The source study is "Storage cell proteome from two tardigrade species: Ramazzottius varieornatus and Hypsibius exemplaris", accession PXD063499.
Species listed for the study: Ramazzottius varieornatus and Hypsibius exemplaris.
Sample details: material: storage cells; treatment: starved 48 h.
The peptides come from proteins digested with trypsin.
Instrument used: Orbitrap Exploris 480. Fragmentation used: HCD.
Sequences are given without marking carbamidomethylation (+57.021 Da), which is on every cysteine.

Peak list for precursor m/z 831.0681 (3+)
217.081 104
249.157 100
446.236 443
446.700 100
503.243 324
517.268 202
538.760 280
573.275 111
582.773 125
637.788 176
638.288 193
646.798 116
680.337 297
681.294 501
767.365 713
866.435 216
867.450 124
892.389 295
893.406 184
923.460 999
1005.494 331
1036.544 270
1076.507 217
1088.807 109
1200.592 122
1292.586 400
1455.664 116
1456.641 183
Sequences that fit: {"HGTQQEPNLASEYLGVSYAPSSR": 0.99}
Elemental formula: C107H163N31O38; Monoisotopic mass: 2490.1775 Da; Share of listed intensity explained: 83%; Bond coverage: 12 of 22; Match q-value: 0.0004; Neutral mass: 2490.182 Da; Residues whose order the peaks leave open: H1-E6, P7-N8, S11-E12, P20-R23
Ion assignments:
| m/z | ion |
|---|---|
| 446.236 | y4+ |
| 517.268 | y5+ |
| 680.337 | y6+ |
| 767.365 | y7+ |
| 866.435 | y8+ |
| 923.460 | y9+ |
| 1036.544 | y10+ |
| 681.294 | b6+ |
| 892.389 | b8+ |
| 446.700 | b8++ |
| 503.243 | b9++ |
| 1076.507 | b10+ |
| 538.760 | b10++ |
| 1292.586 | b12+ |
| 646.798 | b12++ |
| 1455.664 | b13+ |
| 573.275 | b11-H2O++ |
| 637.788 | b12-H2O++ |
| 638.288 | b12-NH3++ |
| 217.081 | int SE |